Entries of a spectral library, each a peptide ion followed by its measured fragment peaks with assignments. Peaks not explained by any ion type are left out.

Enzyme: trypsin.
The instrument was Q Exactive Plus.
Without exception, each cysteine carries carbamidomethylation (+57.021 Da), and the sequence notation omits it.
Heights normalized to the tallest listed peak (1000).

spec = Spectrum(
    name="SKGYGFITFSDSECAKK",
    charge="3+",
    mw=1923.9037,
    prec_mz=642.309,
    peaks=[(136.076, 397, "immonium Y"), (147.112, 88, "y1"), (198.124, 91, "b2-H2O"), (216.134, 202, "b2"), (425.182, 122, "int(GYGF)"), (427.721, 90, "b8(2+)"), (462.707, 83, "y8(2+)"), (506.272, 142, "y4"), (536.244, 117, "y9(2+)"), (640.307, 444, "b6"), (722.348, 485, "y6"), (745.344, 115, "y13(2+)"), (753.387, 143, "b7"), (836.425, 158, "b8-H2O"), (837.377, 364, "y7"), (854.435, 140, "b8"), (855.402, 236, "y15(2+)"), (924.407, 1000, "y8"), (1071.473, 690, "y9"), (1172.523, 875, "y10")]
)
Estimated probability: 99%